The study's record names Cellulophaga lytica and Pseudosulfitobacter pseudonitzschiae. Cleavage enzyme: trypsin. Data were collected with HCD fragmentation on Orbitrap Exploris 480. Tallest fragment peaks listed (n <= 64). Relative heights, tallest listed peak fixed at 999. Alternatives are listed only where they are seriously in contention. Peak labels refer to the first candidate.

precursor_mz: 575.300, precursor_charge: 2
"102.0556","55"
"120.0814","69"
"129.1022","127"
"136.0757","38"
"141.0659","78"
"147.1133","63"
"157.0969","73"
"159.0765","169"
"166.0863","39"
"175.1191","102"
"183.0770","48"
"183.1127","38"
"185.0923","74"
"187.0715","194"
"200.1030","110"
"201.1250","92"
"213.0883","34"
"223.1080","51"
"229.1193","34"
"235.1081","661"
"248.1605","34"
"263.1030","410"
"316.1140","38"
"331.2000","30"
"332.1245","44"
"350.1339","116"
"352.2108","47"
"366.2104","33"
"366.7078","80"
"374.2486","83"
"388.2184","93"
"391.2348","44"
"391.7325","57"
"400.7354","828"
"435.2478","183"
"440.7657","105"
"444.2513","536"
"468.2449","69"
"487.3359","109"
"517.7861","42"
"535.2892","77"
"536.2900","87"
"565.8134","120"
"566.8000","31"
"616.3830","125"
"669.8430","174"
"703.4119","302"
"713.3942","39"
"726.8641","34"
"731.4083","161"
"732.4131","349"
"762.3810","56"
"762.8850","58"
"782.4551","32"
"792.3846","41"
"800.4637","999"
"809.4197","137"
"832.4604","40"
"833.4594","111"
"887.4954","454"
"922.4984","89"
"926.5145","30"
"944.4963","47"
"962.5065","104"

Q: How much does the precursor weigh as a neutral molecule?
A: Take the m/z, subtract 1.00728, multiply what remains by 2, and you get 1148.585 Da.

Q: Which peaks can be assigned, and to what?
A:
800.4637: y7
400.7354: y7^2
235.1081: a2
444.2513: y8^2
887.4954: y8
263.1030: b2
703.4119: y6
435.2478: y8-18^2
616.3830: y5
350.1339: b3
487.3359: y4
175.1191: y1
374.2486: y3
185.0923: SP internal
157.0969: SP-28 internal
120.0814: imm F
391.7325: y7-18^2
102.0556: imm E
352.2108: y6^2
332.1245: b3-18
517.7861: y9^2
782.4551: y7-18

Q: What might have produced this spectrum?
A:
- DFSPSEIAKR [very high, 99%]
Probably co-isolated: GEETPVFGPSK (2+, m/z 574.28): y1 147.1133, b2 187.0715, b3 316.1140, y3 331.2000, y4 388.2184, y5 535.2892, y7 731.4083, y8 832.4604